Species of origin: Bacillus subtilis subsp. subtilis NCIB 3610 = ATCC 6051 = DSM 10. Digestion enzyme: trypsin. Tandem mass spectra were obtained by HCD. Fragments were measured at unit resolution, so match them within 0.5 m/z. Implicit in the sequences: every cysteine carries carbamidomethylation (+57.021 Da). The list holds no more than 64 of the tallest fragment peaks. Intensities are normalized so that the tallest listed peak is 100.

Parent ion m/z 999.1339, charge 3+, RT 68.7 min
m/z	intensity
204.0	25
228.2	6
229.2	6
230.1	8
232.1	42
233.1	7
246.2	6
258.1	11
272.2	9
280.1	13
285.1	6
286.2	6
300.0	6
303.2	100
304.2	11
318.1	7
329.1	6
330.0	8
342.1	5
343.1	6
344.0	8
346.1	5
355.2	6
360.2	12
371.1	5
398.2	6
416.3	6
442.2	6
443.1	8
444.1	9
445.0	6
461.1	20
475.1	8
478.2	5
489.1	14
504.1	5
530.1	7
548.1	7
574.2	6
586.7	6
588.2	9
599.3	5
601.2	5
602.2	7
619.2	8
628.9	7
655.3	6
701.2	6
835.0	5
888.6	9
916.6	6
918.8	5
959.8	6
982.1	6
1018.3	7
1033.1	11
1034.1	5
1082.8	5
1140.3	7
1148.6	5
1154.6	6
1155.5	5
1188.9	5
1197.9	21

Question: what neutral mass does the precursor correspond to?
The value is 2994.380 Da, the product of (m/z − 1.00728) and 3.

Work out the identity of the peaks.
y2 246.2, y3 360.2, y4 475.1, y5 588.2, y8 916.6, y10 1154.6, y15(2+) 888.6, y18(2+) 1033.1, y20(2+) 1140.3, y21(2+) 1197.9, b2 232.1, b3 303.2, b4 489.1, b5 602.2, y2-H2O 228.2, y3-NH3 343.1, b3-H2O 285.1, a2 204.0, a4 461.1, y10 13C 1155.5

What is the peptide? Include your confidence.
CAAWIDDVFAAFEETDHTNTLLDNVK
P(correct): 0.99

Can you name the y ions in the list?
y2, y3, y4, y5, y8, y10, y15, y18, y20 and y21.